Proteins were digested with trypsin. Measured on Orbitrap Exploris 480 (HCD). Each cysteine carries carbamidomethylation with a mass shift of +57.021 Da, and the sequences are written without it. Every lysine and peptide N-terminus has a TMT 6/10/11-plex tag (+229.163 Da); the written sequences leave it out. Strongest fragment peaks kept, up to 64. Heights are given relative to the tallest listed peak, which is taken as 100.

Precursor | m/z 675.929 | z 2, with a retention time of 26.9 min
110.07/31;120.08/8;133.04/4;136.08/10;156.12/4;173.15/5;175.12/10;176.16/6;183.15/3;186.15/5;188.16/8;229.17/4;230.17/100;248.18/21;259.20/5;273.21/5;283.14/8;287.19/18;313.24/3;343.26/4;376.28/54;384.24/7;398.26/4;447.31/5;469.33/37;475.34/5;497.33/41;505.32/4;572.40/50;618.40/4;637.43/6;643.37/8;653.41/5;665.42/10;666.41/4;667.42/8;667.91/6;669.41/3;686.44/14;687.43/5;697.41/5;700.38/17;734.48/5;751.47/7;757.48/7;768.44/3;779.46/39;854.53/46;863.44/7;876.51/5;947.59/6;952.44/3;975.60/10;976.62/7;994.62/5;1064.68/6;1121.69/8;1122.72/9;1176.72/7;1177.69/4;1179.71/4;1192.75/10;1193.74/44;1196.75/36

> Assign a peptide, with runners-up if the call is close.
{"GPLPANPVK": 0.99}

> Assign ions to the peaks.
230.17 = cleaved tag, 259.20 = a1, 283.14 = internal PAN, 287.19 = b1, 376.28 = y1, 384.24 = b2, 469.33 = a3, 475.34 = y2, 497.33 = b3, 572.40 = y3, 637.43 = a5, 665.42 = b5, 667.42 = precursor-NH3++, 669.41 = y4-NH3, 686.44 = y4, 751.47 = a6, 757.48 = y5, 779.46 = b6, 854.53 = y6, 876.51 = b7, 947.59 = a8, 975.60 = b8, 1064.68 = y8

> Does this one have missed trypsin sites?
None.

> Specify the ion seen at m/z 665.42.
The ion at m/z 665.42 is b5, corresponding to the first 5 residues (GPLPA), charge 1+.